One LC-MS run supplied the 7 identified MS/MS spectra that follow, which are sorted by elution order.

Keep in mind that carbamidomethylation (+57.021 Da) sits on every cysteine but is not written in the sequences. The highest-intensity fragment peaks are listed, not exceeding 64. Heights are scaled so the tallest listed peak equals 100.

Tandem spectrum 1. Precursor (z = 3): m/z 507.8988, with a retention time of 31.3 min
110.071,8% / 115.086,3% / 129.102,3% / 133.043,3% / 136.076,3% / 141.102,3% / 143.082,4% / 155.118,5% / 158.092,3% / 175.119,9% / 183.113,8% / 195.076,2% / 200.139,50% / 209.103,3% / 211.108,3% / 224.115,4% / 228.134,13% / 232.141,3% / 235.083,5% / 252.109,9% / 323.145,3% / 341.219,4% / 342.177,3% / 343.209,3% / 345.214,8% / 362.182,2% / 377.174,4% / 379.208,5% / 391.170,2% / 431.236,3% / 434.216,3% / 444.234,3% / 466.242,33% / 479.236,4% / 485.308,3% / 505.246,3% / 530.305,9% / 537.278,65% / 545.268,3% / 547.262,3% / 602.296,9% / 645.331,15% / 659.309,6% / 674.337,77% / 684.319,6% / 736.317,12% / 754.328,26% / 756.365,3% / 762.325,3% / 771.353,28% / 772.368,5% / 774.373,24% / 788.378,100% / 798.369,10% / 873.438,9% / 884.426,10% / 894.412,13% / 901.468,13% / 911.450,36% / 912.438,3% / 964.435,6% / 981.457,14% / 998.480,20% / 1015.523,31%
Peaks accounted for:
mz,ion
345.214,y3+ +PTK
505.246,y4+ +C
602.296,y5+ +P
762.325,y6+ +C
129.102,y1-H2O+
343.209,a3+
133.043,immonium C(cam)
136.076,immonium Y
Top hit: QKNEPYCPCPTK (90%)
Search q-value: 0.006 | Neutral mass: 1520.675 Da
Apparently also in the isolation window: NINHASFGR [z=2] - y1+ 175.119, b2+ 228.134, y2+ 232.141, b3+ 342.177, y3+ 379.208, y4+ 466.242, b4+ 479.236, y5+ 537.278, y6+ 674.337, y7+ 788.378, y8+ 901.468

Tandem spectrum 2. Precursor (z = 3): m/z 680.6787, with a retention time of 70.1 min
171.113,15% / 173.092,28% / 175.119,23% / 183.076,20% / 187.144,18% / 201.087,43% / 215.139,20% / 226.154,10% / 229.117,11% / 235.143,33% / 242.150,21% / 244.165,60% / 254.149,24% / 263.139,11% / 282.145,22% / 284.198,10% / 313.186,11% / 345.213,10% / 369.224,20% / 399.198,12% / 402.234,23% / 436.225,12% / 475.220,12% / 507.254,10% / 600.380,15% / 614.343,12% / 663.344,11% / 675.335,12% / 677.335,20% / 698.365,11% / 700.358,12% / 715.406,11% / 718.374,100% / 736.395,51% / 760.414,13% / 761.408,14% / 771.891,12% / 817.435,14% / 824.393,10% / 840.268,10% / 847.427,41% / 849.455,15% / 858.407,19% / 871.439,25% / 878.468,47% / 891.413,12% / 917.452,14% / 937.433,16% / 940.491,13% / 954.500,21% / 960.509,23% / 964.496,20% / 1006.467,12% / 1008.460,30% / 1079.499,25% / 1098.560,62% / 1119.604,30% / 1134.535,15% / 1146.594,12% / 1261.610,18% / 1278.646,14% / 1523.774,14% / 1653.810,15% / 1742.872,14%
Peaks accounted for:
mz,ion
244.165,y2+ +PK
345.213,y3+ +T
718.374,y6+ +PEF
817.435,y7+ +V
954.500,y8+ +H
201.087,b2+ +EA
226.154,y2-H2O+
700.358,y6-H2O+
1278.646,y11-NH3+
1523.774,y13-H2O+
183.076,b2-H2O+
282.145,b3-H2O+
173.092,a2+
242.150,int AVA
475.220,int PEFT
Top hit: EAVAQM(+15.99)VQNVHVPEFTPK (90%)
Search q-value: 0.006 | Neutral mass: 2039.014 Da

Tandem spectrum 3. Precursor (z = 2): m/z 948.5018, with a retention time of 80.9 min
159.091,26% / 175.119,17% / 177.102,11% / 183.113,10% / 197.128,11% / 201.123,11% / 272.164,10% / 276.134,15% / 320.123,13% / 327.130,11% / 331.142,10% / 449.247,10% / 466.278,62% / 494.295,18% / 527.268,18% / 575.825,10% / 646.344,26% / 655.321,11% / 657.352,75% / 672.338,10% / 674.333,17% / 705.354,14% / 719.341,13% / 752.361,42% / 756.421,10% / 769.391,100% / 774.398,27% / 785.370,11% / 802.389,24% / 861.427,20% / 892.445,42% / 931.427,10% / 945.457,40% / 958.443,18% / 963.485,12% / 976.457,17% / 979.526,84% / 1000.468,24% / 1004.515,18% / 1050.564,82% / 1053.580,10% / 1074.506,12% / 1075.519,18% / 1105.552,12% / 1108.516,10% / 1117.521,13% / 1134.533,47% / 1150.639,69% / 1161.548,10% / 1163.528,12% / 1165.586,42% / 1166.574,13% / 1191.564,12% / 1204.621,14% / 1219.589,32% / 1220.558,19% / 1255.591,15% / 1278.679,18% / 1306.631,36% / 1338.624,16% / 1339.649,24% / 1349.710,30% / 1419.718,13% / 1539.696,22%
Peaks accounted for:
mz,ion
175.119,y1+ +R
672.338,y7+
769.391,y8+ +P
979.526,y10+ +PI
1050.564,y11+ +A
1165.586,y12+ +D
1278.679,y13+ +I
1349.710,y14+ +A
752.361,y8-NH3+
Top hit: LGTFQAIDAPIPPGAQGSR (99%)
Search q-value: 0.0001 | Neutral mass: 1894.989 Da

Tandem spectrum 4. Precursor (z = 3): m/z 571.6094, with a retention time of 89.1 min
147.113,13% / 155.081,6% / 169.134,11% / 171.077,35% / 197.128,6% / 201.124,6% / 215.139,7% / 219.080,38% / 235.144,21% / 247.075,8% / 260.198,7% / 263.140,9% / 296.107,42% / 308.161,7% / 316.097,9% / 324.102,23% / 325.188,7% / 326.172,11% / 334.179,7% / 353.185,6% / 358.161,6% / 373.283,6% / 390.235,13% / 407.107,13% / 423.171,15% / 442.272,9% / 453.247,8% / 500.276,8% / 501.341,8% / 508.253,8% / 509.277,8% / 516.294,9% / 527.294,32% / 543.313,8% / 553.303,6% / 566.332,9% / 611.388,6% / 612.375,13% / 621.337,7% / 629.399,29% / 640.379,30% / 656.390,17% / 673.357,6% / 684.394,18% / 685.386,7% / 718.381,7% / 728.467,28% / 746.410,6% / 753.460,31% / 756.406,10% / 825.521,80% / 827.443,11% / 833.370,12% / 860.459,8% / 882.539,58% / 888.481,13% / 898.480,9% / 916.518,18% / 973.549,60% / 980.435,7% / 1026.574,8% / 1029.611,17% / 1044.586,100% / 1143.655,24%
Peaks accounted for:
mz,ion
147.113,y1+ +K
390.235,y4+ +TAA
527.294,y5+ +H
640.379,y6+ +L
753.460,y7+ +L
916.518,y8+ +Y
973.549,y9+ +G
1044.586,y10+ +A
1143.655,y11+ +V
247.075,b2+ +DM
407.107,b3+ +C
201.124,y2-NH3+
1026.574,y10-H2O+
219.080,a2+
334.179,int YVA
423.171,int CYV
Top hit: DMCYVAGYLLHTAAK (99%)
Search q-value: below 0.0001 | Neutral mass: 1711.806 Da

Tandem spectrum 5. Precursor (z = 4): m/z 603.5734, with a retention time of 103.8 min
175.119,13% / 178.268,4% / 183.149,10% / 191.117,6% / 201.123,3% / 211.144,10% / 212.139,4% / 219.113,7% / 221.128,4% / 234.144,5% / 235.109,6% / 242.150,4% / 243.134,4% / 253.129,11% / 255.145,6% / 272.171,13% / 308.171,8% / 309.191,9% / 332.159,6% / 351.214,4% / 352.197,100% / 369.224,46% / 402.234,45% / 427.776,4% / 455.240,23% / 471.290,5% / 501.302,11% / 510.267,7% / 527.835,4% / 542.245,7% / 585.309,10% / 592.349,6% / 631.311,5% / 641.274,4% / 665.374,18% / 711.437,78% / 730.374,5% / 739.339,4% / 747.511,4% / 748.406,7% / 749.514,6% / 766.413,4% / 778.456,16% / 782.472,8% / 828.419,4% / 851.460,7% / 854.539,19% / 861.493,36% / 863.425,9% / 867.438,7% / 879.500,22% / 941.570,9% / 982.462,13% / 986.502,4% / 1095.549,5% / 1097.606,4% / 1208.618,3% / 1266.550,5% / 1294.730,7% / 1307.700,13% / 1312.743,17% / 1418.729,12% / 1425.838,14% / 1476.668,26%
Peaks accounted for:
mz,ion
175.119,y1+ +R
631.311,y5+
730.374,y6+ +V
867.438,y7+ +H
982.462,y8+ +D
1095.549,y9+ +I
1208.618,y10+ +L
1307.700,y11+ +V
863.425,b8+
1418.729,y12-NH3+
766.413,y13-NH3++
Top hit: KFDVNTSAIQVLIDHVNNLDR (90%)
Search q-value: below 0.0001 | Neutral mass: 2410.264 Da

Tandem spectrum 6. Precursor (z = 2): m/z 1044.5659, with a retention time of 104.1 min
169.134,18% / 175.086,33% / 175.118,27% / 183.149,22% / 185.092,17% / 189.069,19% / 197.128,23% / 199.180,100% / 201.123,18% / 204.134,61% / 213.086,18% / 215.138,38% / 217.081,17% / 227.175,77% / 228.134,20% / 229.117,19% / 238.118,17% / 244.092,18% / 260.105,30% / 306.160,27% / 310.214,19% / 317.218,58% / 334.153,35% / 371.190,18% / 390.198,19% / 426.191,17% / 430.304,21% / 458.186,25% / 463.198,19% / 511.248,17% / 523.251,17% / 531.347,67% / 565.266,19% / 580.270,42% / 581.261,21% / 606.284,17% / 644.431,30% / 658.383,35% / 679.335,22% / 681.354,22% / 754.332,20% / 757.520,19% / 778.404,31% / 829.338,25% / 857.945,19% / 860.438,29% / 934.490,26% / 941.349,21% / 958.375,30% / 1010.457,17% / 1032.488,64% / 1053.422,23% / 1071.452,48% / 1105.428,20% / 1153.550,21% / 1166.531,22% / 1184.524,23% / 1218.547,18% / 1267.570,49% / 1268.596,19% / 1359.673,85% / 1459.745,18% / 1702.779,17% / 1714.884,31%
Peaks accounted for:
mz,ion
204.134,y2+ +GK
317.218,y3+ +I
430.304,y4+ +I
531.347,y5+ +T
644.431,y6+ +I
757.520,y7+ +L
1459.745,y13+
1714.884,y16+ +PSA
857.945,y16++
227.175,b2+ +II
199.180,a2+
371.190,int QEL
458.186,int PSASD
Top hit: IIFPSASDENQELITIIGK (99%)
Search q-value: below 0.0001 | Neutral mass: 2087.117 Da

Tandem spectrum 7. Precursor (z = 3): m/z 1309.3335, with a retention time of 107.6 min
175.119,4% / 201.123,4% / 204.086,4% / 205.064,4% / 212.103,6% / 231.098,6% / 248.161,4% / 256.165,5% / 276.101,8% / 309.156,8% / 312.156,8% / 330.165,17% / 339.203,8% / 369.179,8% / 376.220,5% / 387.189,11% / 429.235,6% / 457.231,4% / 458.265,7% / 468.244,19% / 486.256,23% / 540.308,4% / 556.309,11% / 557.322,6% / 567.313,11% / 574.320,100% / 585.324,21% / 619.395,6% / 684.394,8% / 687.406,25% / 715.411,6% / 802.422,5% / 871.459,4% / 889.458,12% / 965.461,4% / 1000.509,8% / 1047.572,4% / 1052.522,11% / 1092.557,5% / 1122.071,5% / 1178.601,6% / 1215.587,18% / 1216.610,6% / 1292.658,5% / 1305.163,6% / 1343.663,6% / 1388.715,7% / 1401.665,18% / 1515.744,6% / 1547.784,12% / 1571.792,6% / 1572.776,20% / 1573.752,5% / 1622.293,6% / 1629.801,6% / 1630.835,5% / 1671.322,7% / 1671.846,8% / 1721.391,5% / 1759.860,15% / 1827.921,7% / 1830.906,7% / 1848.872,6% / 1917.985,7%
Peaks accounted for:
mz,ion
248.161,y2+ +TK
376.220,y3+ +Q
574.320,y5+ +PT
687.406,y6+ +I
802.422,y7+ +D
889.458,y8+ +S
1052.522,y9+ +Y
1215.587,y10+ +Y
1401.665,y11+ +W
1571.792,y13+ +GL
1671.322,y30++
256.165,b3+ +VGV
486.256,b5+ +TE
585.324,b6+ +V
684.394,b7+ +V
556.309,y5-H2O+
871.459,y8-H2O+
339.203,b4-H2O+
468.244,b5-H2O+
567.313,b6-H2O+
1830.906,b34-H2O++
201.123,int VT
231.098,int TE
312.156,int VTE-H2O
330.165,int VTE
369.179,int PEAA
387.189,int GVTE
429.235,int VTEV
Top hit: VGVTEVVVEDFKRPEAAAEGSALGLWYYSDIPTQTK (90%)
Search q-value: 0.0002 | Neutral mass: 3924.979 Da

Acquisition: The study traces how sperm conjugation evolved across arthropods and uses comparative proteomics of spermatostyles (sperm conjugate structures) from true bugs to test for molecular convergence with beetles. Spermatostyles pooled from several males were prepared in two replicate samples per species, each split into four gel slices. Digestion: trypsin. Tandem mass spectra were obtained on Orbitrap Fusion Lumos.